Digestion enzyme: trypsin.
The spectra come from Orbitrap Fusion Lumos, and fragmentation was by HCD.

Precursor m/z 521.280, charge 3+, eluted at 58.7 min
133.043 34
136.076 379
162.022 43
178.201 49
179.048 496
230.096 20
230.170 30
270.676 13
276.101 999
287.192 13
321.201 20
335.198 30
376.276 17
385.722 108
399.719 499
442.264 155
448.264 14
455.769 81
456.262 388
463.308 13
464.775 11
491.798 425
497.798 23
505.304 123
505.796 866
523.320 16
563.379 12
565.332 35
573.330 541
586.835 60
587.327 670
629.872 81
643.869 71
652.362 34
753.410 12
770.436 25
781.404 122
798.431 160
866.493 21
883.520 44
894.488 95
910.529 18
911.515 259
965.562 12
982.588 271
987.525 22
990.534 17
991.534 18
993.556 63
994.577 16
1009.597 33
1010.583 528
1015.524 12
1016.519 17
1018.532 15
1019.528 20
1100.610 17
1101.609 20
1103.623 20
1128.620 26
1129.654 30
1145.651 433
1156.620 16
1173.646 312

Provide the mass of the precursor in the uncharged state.
1560.818 Da, i.e. (m/z − 1.00728) × 3.

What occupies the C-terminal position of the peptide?
Cysteine, symbol C.

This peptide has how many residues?
The peptide is 11 residues long.

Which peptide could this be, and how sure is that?
(+229.16)-GPREEIVYLPC(+57.02) (99%)

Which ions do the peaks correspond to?
C(cam) immonium	133.043
Y immonium	136.076
y1	179.048
intact tag	230.170
b3(2+)	270.676
y2	276.101
b1	287.192
b4(2+)	335.198
b5(2+)	399.719
b6(2+)	456.262
b7(2+)	505.796
b3-NH3	523.320
b8(2+)	587.327
b9(2+)	643.869
b4-NH3	652.362
a5	770.436
b5-NH3	781.404
b5	798.431
a6	883.520
b6-NH3	894.488
b6	911.515
a7	982.588
b7-NH3	993.556
b7	1010.583
a8	1145.651
b8-NH3	1156.620
b8	1173.646

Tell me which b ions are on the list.
b1, b3, b4, b5, b6, b7, b8 and b9.

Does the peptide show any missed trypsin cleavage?
The number of missed sites is 1: after R3.

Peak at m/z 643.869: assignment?
Assignment for m/z 643.869: b9(2+), i.e. the first 9 residues (GPREEIVYL), charge 2+.